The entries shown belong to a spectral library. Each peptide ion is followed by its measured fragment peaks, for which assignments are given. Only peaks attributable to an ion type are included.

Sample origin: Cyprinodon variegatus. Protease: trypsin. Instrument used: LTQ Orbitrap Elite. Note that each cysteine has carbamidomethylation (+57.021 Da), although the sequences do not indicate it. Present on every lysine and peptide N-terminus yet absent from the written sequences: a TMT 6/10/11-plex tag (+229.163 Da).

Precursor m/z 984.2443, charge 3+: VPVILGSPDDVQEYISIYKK
(1629.953, 10) (y9) | (1501.904, 9) (y8) | (1372.854, 14) (y7) | (1222.677, 7) (b10) | (1209.802, 8) (y6) |
(1096.707, 37) (y5) | (1009.679, 11) (y4) | (895.583, 28) (b7) | (808.547, 9) (b6) | (751.525, 13) (b5) |
(733.534, 12) (y2) | (686.941, 8) (y7²⁺) | (684.280, 5) (internal PDDVQE) | (638.444, 36) (b4) | (610.452, 9) (a4) |
(555.242, 7) (internal PDDVQ) | (548.859, 9) (y5²⁺) | (525.360, 22) (b3) | (497.368, 5) (a3) | (427.184, 7) (internal PDDV) |
(376.277, 17) (y1) | (329.239, 66) (b1) | (328.114, 36) (internal PDD) | (310.213, 15) (internal PVI) | (301.244, 53) (a1) |
(230.170, 100) (cleaved tag) | (136.076, 7) (Imm-Y)
Confidence: confident

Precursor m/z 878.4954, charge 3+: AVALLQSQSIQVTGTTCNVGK
(1265.664, 8) (y10) | (1166.601, 24) (y9) | (1148.580, 7) (y9-H2O) | (1127.654, 10) (b9) | (1109.646, 8) (b9-H2O) |
(1099.662, 6) (a9) | (1065.555, 21) (y8) | (1008.527, 5) (y7) | (912.565, 14) (b7) | (907.485, 14) (y6) |
(894.557, 7) (b7-H2O) | (825.539, 47) (b6) | (806.436, 14) (y5) | (797.543, 7) (a6) | (697.481, 74) (b5) |
(646.407, 18) (y4) | (629.380, 8) (y4-NH3) | (584.397, 100) (b4) | (532.363, 9) (y3) | (471.312, 51) (b3) |
(433.298, 41) (y2) | (400.275, 19) (b2) | (376.275, 11) (y1) | (372.279, 5) (a2) | (329.181, 10) (internal LQS) |
(311.171, 4) (internal LQS-H2O) | (242.150, 6) (internal LQ) | (230.170, 25) (cleaved tag) | (216.098, 16) (internal QS) | (198.087, 13) (internal QS-H2O) |
(101.071, 13) (Imm-Q)
Confidence: confident

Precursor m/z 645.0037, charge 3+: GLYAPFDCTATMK
(993.515, 12) (b7) | (780.447, 4) (y5) | (679.402, 9) (y4) | (661.391, 3) (y4-H2O) | (634.375, 100) (b4) |
(608.362, 20) (y3) | (606.381, 21) (a4) | (563.339, 71) (b3) | (535.345, 16) (a3) | (507.317, 19) (y2) |
(400.276, 31) (b2) | (376.275, 30) (y1) | (372.281, 14) (a2) | (360.155, 15) (internal PFD) | (287.192, 12) (b1) |
(245.128, 8) (internal PF) | (230.170, 53) (cleaved tag) | (217.133, 12) (internal PF-CO) | (136.076, 6) (Imm-Y) | (133.043, 5) (Imm-C(cam)) |
(120.081, 9) (Imm-F)
Confidence: confident